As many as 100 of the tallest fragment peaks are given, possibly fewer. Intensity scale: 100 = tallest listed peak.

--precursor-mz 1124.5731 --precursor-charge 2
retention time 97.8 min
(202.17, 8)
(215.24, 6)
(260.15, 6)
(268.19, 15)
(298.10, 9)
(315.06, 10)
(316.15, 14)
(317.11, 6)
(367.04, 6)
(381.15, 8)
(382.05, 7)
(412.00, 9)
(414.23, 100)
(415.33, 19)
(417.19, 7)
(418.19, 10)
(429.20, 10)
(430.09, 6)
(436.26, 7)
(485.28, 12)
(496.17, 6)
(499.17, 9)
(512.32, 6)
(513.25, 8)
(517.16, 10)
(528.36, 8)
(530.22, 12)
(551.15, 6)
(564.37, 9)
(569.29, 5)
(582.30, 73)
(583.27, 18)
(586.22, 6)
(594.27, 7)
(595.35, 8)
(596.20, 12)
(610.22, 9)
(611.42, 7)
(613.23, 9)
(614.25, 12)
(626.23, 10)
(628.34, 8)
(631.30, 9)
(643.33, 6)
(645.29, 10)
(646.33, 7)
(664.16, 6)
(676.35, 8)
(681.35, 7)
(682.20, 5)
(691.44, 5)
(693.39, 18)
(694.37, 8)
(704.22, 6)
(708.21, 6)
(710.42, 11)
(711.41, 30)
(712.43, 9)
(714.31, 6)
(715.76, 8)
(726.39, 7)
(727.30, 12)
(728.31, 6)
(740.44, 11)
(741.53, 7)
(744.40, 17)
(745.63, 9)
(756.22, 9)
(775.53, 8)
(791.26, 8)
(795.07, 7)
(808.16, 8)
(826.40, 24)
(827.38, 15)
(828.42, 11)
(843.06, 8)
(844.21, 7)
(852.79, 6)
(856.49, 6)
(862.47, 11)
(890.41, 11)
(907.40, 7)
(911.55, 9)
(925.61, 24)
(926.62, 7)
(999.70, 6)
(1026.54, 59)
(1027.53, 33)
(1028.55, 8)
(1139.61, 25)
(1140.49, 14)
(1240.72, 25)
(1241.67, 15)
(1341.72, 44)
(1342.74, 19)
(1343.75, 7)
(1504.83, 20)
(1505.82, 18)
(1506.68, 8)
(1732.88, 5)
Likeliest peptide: VDTNSNLYTTITVDEPAPGLK
Confidence: confident, 99%
Modifications: none | Elemental formula: C98H158N24O36 | Calculated monoisotopic mass: 2247.1271 Da | Share of listed intensity explained: 62% | Cleavages seen: 16 of 20 | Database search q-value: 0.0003 | Source protein: Voltage-dependent anion-selective channel protein (LOC101250327, A0A3Q7EA80) | Position in protein: 71-91 | Observed mass: 2247.132 Da | Order taken from the database: V1-D2, N4-S5, P18-G19, L20-K21
Explained peaks: 215.24 b2; 260.15 y2; 298.10 b3-18; 316.15 b3; 414.23 y4; 415.33 y4 13C; 485.28 y5; 499.17 b5-18; 517.16 b5; 564.37 y6-18; 582.30 y6; 583.27 y6 13C; 613.23 b6-18; 614.25 b6-17; 631.30 b6; 693.39 y7-18; 711.41 y7; 712.43 y7 13C; 726.39 b7-18; 727.30 b7-17; 728.31 b7-17 13C; 744.40 b7; 826.40 y8; 827.38 y8 13C; 890.41 b8-17; 907.40 b8; 925.61 y9; 926.62 y9 13C; 1026.54 y10; 1027.53 y10 13C; 1139.61 y11; 1140.49 y11 13C; 1240.72 y12; 1241.67 y12 13C; 1341.72 y13; 1342.74 y13 13C; 1504.83 y14; 1505.82 y14 13C

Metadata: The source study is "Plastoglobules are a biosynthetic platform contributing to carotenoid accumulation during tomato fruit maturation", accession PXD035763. This one is from Solanum lycopersicum. Experimental condition: strain: Micro-Tom; material: fruit plastoglobules. The digesting enzyme was trypsin. The spectra were recorded on Orbitrap Exploris 480. MS2 resolution: low (0.5 m/z tolerance).